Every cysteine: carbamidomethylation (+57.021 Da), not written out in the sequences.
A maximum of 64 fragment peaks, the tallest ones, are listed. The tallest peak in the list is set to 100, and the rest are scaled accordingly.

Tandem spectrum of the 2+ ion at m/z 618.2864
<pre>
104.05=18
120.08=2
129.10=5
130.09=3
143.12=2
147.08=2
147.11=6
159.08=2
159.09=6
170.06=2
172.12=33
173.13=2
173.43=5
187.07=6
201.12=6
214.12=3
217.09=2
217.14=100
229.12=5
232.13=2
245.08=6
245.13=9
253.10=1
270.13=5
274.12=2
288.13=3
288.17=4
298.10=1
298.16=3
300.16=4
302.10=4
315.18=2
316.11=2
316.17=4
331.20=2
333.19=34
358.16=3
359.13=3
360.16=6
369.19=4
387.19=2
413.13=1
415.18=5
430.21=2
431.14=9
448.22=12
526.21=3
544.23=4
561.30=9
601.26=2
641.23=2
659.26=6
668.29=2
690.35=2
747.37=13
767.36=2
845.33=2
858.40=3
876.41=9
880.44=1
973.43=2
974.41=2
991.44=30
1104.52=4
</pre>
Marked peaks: 147.11 -> y1 +K | 333.19 -> y2 +W | 448.22 -> y3 +D | 561.30 -> y4 +L | 690.35 -> y5 +E | 747.37 -> y6 +G | 876.41 -> y7 +E | 991.44 -> y8 +D | 1104.52 -> y9 +I | 245.13 -> b2 +MI | 360.16 -> b3 +D | 129.10 -> y1-18 | 130.09 -> y1-17 | 315.18 -> y2-18 | 316.17 -> y2-17 | 430.21 -> y3-18 | 858.40 -> y7-18 | 973.43 -> y8-18 | 974.41 -> y8-17 | 217.14 -> a2 | 159.08 -> int(EG-28) | 187.07 -> int(EG) | 201.12 -> int(ID-28) | 229.12 -> int(ID) | 245.08 -> int(DE) | 298.10 -> int(EGE-18) | 300.16 -> int(GEL) | 302.10 -> int(DEG) | 316.11 -> int(EGE) | 358.16 -> int(IDE) | 415.18 -> int(IDEG) | 431.14 -> int(DEGE) | 104.05 -> imm. M | 159.09 -> imm. W
Peptide matches:
1) MIDEGELDWK 99%
Chemical formula: C54H82N12O19S
Monoisotopic mass: 1234.5540 Da
Share of listed intensity explained: 76%
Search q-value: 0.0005
Specificity: one end was not made by the enzyme
Residues whose order the peaks leave open: none

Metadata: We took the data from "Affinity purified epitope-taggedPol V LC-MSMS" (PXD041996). Sample from Arabidopsis thaliana. The sample: strain: T87 cell line; material: cultured cells; genotype: stably expressing 3xFLAG-10xHis-NRPE1 and GFP; extract: anti-FLAG affinity purified Pol V complex; medium: JPL3 medium. The digesting enzyme was trypsin. Fragmentation: HCD; instrument: Q Exactive.